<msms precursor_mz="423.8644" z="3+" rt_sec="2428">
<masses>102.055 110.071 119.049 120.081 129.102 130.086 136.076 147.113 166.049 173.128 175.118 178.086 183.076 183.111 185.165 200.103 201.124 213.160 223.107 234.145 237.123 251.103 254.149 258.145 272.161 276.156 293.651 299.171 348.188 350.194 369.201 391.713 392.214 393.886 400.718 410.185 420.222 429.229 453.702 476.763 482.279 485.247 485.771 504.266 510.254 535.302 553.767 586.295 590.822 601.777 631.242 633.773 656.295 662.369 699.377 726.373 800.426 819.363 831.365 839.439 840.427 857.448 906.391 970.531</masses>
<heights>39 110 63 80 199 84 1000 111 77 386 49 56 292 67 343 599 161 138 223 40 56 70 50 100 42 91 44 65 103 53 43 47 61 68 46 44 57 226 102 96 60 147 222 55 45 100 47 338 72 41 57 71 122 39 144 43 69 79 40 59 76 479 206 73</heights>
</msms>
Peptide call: YSLSYGHADEK (0.75) or YSISYGHADEK (0.25)
Mass alone cannot separate the I and L versions.
Assignments for the first candidate: 102.055 imm E, 110.071 imm H, 129.102 y1-H2O, 130.086 y1-NH3, 136.076 imm Y, 147.113 y1, 223.107 a2, 251.103 b2, 258.145 y2-H2O, 276.156 y2, 410.185 y7++, 453.702 y8++, 656.295 y6, 819.363 y7, 906.391 y8
Likely also present: AQVLGTITHNSK, charge 3, m/z 423.57; its peaks: 200.103 b2, 234.145 y2, 299.171 b3, 348.188 y3, 485.247 y4, 586.295 y5, 699.377 y6, 800.426 y7, 857.448 y8, 970.531 y9

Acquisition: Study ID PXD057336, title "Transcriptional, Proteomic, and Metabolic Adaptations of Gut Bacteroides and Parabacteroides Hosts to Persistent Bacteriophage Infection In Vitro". The peptides result from digestion with trypsin. Spectra from Orbitrap Exploris 480, fragmentation method HCD.